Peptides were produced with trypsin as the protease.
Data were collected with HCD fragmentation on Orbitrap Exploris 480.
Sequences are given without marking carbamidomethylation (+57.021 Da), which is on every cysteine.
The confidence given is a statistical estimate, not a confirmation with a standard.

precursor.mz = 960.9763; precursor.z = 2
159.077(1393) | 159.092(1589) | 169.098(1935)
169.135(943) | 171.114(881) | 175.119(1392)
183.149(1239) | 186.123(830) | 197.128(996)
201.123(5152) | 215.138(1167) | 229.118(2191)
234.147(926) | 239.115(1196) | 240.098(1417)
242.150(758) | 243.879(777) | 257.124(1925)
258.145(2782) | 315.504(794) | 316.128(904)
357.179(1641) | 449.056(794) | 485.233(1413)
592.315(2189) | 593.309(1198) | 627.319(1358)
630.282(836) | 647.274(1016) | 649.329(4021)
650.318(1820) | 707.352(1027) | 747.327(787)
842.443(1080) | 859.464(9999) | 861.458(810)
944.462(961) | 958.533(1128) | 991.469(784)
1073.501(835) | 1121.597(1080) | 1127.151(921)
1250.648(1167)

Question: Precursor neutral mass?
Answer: A neutral mass of 1919.938 Da follows from (m/z − 1.00728) × 2.

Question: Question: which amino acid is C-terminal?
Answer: K, that is, lysine.

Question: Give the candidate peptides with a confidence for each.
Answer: DIQQWEYVPLGPFNSK [0.99]

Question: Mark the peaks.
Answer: 159.09 = imm(W) | 169.14 = int. VP-CO | 171.11 = int. LG | 197.13 = int. VP | 201.12 = a2+ | 229.12 = b2+ | 234.15 = y2+ | 242.15 = int. IQ | 257.12 = int. QQ | 316.13 = int. WE | 357.18 = b3+ | 485.23 = b4+ | 592.32 = y5+ | 649.33 = y6+ | 842.44 = y8-NH3+ | 859.46 = y8+ | 958.53 = y9+ | 1121.60 = y10+ | 1250.65 = y11+